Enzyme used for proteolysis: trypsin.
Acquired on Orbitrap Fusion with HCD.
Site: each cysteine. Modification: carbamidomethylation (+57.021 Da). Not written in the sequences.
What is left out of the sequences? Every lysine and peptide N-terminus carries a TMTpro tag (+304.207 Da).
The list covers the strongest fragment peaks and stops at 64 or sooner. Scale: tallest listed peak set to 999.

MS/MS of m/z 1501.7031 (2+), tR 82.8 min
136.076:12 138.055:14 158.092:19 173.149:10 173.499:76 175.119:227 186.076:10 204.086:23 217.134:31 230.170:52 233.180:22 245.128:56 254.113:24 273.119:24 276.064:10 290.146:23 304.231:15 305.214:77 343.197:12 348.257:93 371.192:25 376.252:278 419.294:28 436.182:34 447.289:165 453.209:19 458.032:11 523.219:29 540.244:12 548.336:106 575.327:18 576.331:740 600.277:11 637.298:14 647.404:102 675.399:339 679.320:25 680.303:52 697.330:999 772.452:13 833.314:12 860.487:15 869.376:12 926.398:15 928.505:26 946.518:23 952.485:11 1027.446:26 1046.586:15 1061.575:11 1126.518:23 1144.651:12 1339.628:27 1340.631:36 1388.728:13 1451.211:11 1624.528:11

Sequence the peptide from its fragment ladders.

The precursor at m/z 1501.7031 with charge 2+ has a neutral mass of 3001.392 Da.

y series | from C-terminus | start H2O + H+ (19.018):
y1 175.119: +156.101 = R
y2 290.146: +115.027 = D
y3 453.209: +163.063 = Y
y4 600.277: +147.068 = F
y5 697.330: +97.053 = P
y7 869.376: +172.046 = a gap that may be D + G (this step gives no order)
y8 926.398: +57.022 = G
y9 1027.446: +101.048 = T
y10 1126.518: +99.072 = V
y12 1339.628: +213.110 = a gap that may be G + R, or N + V (this step gives no order)
Last y -> MH+ (whole peptide): 1662.77 = a stretch that the mass alone does not identify

The b series is read from the N-terminus and starts from a proton (1.007):
b1 376.252: +375.245 = A with the terminal +304.21
b2 447.289: +71.037 = A
b3 576.331: +129.042 = E
b4 675.399: +99.068 = V
b5 772.452: +97.053 = P
b7 946.518: +174.066 = possibly S + S
b9 1144.651: +198.133 = possibly V + V
b11 1388.728: +244.077 = a gap that may be D + E, or M(+15.99) + P (this step gives no order)

b 1388.728 plus y 1339.628 differs from the neutral mass plus two protons by 275.05 = a gap that may be C(+57.02) + D (this step gives no order)

Combined: AAEVP{174.066}{198.133}{244.077}{275.05}{213.110}VTG{172.046}PFYDR. These steps give only the mass of each gap.

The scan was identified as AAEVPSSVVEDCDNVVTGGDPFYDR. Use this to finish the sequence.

SS weighs 174.064, for the gap of 174.066.
VV weighs 198.137, for the gap of 198.133.
ED weighs 244.070, for the gap of 244.077.
C[+57.0215]D weighs 275.058, for the gap of 275.05.
NV weighs 213.111, for the gap of 213.110.
GD weighs 172.048, for the gap of 172.046.
Its calculated mass is 3001.394 Da, and the precursor gives 3001.392.

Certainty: high
Ions assigned: Y immonium = 136.08, y1-NH3 = 158.09, y1 = 175.12, internal PF-CO = 217.13, internal PF = 245.13, y2-NH3 = 273.12, internal DC = 276.06, y2 = 290.15, whole tag = 305.21, a1 = 348.26, internal VPSS = 371.19, b1 = 376.25, a2 = 419.29, y3-NH3 = 436.18, b2 = 447.29, y3 = 453.21, internal DPFY = 523.22, a3 = 548.34, b3 = 576.33, y4 = 600.28, a4 = 647.40, b4 = 675.40, y5-H2O = 679.32, y5-NH3 = 680.30, y5 = 697.33, b5 = 772.45, y7 = 869.38, y8 = 926.40, b7-H2O = 928.51, b7 = 946.52, y9 = 1027.45, y10 = 1126.52, b9 = 1144.65, y12 = 1339.63, y12+i = 1340.63, b11 = 1388.73